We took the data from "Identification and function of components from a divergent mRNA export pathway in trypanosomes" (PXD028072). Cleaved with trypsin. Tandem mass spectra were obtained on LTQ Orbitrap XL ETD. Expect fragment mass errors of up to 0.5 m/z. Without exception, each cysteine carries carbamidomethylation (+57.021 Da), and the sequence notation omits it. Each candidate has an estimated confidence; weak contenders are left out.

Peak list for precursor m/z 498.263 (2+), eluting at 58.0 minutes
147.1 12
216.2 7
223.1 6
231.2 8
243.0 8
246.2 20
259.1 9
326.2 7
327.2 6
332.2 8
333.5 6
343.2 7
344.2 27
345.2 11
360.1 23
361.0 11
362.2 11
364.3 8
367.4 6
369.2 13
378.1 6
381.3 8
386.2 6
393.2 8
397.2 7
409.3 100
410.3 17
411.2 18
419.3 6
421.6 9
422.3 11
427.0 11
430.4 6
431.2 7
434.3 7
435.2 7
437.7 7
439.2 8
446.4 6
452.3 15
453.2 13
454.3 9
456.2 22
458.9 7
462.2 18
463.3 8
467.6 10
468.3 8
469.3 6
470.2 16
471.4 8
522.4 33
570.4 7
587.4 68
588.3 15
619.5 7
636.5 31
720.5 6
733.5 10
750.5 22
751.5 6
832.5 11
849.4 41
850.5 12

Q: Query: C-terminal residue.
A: Lysine, symbol K.

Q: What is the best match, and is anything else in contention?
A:
1. [Gln->pyro-Glu]-QFTNLYVK - secure, 99%

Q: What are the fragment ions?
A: 147.1 is y1 | 246.2 is y2 | 409.3 is y3 | 522.4 is y4 | 636.5 is y5 | 369.2 is y6++ | 259.1 is b2 | 360.1 is b3 | 587.4 is b5 | 750.5 is b6 | 849.4 is b7 | 619.5 is y5-NH3 | 720.5 is y6-NH3 | 343.2 is b3-NH3 | 456.2 is b4-H2O | 570.4 is b5-NH3 | 733.5 is b6-NH3 | 832.5 is b7-NH3 | 231.2 is a2 | 332.2 is a3 | 410.3 is y3 13C | 588.3 is b5 13C | 751.5 is b6 13C | 850.5 is b7 13C

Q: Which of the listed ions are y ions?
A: y1, y2, y3, y4, y5 and y6.

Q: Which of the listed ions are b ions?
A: b2, b3, b5, b6 and b7.

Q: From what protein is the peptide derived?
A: Polyadenylate-binding protein (TCDM_00069, V5DUJ1), residues 182 to 189.

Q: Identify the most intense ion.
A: The peak at m/z 409.3 belongs to y3, i.e. the last 3 residues (YVK), charge 1+.